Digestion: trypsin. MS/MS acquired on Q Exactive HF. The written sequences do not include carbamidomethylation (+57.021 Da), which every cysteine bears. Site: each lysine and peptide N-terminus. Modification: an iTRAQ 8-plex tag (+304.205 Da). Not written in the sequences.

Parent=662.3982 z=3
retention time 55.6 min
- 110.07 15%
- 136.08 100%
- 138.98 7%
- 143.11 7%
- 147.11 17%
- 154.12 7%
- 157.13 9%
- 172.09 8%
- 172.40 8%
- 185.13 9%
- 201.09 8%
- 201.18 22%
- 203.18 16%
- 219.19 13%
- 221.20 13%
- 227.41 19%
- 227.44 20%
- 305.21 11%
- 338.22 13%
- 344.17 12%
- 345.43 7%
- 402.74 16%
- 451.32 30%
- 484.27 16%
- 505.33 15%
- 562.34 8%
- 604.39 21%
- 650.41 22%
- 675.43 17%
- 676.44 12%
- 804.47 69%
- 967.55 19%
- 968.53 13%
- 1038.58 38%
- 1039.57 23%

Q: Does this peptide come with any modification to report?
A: None.

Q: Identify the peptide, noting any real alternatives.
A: TVVAEYAIALAQK (0.99)

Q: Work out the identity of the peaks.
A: 136.08 -> Y immonium | 804.47 -> b5 | 1038.58 -> b7 | 451.32 -> y1 | 650.41 -> y3 | 604.39 -> b3 | 967.55 -> b6 | 675.43 -> b4 | 505.33 -> b2 | 305.21 -> cleaved tag | 157.13 -> internal AI-CO | 185.13 -> internal AI | 562.34 -> y2-NH3 | 201.09 -> internal AE

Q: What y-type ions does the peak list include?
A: y1 and y3.

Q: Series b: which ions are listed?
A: b2, b3, b4, b5, b6 and b7.

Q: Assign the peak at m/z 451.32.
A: The peak at m/z 451.32 is the ion y1, which here means the last residue (K), charge 1+.